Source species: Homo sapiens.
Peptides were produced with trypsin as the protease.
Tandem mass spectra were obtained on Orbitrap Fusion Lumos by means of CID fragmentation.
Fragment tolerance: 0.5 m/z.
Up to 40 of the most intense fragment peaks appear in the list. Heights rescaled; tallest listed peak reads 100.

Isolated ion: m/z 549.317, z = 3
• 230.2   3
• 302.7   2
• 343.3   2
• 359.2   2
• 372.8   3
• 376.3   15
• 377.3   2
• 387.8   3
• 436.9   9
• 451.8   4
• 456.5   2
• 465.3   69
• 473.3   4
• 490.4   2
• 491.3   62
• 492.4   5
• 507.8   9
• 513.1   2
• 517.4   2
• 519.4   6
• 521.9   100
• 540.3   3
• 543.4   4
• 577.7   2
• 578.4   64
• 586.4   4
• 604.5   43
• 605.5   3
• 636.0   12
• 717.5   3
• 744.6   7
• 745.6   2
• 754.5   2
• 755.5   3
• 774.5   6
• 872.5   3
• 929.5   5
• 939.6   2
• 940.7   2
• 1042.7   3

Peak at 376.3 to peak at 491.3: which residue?
gap=115.0; residue=aspartate (D); residue mass=115.0

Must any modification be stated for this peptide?
Yes, as follows: a TMT 6/10/11-plex tag on the N-terminus, oxidation on M2 and a TMT 6/10/11-plex tag on K11.

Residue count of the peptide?
Peptide length = 11 residues.

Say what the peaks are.
376.3 y1 +K(tmt), 491.3 y2 +D, 604.5 y3 +L, 717.5 y4 +L, 774.5 y5 +G, 387.8 y5++, 451.8 y6++ +Q, 519.4 b3 +(tmt)-AM(ox)A, 744.6 b5 +PQ, 372.8 b5++, 872.5 b6 +Q, 436.9 b6++, 929.5 b7 +G, 465.3 b7++, 1042.7 b8 +L, 521.9 b8++, 578.4 b9++ +L, 636.0 b10++ +D, 473.3 y2-H2O, 586.4 y3-H2O, 543.4 p-H2O+++, 377.3 y1 13C, 492.4 y2 13C, 605.5 y3 13C, 745.6 b5 13C

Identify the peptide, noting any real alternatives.
(tmt)-AM(ox)APQQGLLDK(tmt) [confident]